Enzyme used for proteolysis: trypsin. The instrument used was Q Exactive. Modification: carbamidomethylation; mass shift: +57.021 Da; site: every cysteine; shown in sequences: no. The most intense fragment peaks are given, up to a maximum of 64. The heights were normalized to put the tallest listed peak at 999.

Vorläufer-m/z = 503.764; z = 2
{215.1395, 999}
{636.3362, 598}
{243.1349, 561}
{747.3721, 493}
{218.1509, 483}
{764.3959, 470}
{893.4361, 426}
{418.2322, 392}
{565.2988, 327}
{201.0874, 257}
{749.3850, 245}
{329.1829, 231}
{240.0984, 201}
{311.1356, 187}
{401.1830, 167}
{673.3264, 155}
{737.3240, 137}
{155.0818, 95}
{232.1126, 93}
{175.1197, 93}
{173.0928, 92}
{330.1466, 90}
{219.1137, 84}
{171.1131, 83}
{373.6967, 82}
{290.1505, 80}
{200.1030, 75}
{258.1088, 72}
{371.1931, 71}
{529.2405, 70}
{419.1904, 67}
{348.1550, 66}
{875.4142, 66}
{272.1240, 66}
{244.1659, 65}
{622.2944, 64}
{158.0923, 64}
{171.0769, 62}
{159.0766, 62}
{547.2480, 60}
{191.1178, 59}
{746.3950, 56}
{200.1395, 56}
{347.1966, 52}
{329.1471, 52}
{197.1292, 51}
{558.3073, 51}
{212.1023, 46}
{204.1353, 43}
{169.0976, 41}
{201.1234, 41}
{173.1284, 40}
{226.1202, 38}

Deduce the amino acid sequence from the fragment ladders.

The 2+ precursor ion, m/z 503.764, has neutral mass 1005.513 Da.

y ions, from the C-terminus, starting at water plus a proton (19.018):
y2 218.1509: +199.1331 = a gap that could be A + K
y3 347.1966: +129.0457 = E
y4 418.2322: +71.0356 = A
y5 565.2988: +147.0666 = F
y6 636.3362: +71.0374 = A
y7 764.3959: +128.0597 = Q
y8 893.4361: +129.0402 = E
From the final y ion to the whole peptide (MH+): 113.08 = L/I

b ions read from the N-terminal end; the starting point is a proton (1.007):
b2 243.1349: +242.1276 = a gap that could be E + L/I, or K + N
b3 371.1931: +128.0582 = Q

The steps fix LEQAFAE[gap 199.1331], where a mass stands for residues that they leave open. L = Leu or Ile.

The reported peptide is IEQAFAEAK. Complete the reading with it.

Gap 199.1331 -> AK (199.132)
The peptide's calculated mass is 1005.513 Da.

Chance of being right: 0.99
Fragment matches: 218.1509 y2, 347.1966 y3, 418.2322 y4, 565.2988 y5, 636.3362 y6, 764.3959 y7, 893.4361 y8, 243.1349 b2, 371.1931 b3, 200.1395 y2-H2O, 201.1234 y2-NH3, 329.1829 y3-H2O, 747.3721 y7-NH3, 373.6967 y7-H2O^2, 215.1395 a2, 173.0928 int(AE-CO), 191.1178 int(AF-CO), 200.1030 int(QA), 201.0874 int(AE), 219.1137 int(AF), 240.0984 int(EQ-H2O), 258.1088 int(EQ), 272.1240 int(AEA), 290.1505 int(AFA), 311.1356 int(EQA-H2O), 329.1471 int(EQA), 330.1466 int(FAE-H2O), 348.1550 int(FAE), 419.1904 int(AFAE)